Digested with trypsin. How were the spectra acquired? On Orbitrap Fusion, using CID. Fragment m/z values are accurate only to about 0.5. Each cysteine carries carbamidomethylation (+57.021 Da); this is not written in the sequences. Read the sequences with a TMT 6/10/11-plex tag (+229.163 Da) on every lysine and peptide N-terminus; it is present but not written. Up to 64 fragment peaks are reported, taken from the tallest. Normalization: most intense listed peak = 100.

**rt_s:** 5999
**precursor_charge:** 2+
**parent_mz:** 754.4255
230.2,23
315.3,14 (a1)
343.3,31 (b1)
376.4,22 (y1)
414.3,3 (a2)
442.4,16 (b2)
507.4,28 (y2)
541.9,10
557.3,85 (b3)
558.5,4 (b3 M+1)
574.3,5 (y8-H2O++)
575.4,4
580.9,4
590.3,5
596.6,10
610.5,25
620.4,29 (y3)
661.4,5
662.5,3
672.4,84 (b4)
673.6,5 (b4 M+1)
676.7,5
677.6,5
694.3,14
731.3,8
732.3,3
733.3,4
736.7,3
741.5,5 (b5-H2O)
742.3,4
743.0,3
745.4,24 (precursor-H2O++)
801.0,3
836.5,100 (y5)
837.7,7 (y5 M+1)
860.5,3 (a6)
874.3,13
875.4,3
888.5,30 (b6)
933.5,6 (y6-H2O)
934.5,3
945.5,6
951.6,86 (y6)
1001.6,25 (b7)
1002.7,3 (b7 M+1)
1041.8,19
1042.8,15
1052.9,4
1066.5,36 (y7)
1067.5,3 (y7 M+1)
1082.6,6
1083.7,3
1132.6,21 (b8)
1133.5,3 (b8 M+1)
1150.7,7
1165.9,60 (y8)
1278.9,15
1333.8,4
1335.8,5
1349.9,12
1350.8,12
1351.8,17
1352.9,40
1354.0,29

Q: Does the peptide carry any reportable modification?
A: No, none.

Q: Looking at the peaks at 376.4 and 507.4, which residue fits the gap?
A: The residue mass of methionine (M) is 131.0, which matches the gap of 131.0.

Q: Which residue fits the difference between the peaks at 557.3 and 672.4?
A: Taking the difference yields 115.1, in agreement with aspartate (D), residue mass 115.0.

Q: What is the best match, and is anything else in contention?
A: IVDDSEIMK
Confidence in the match: 99%
Other contenders: -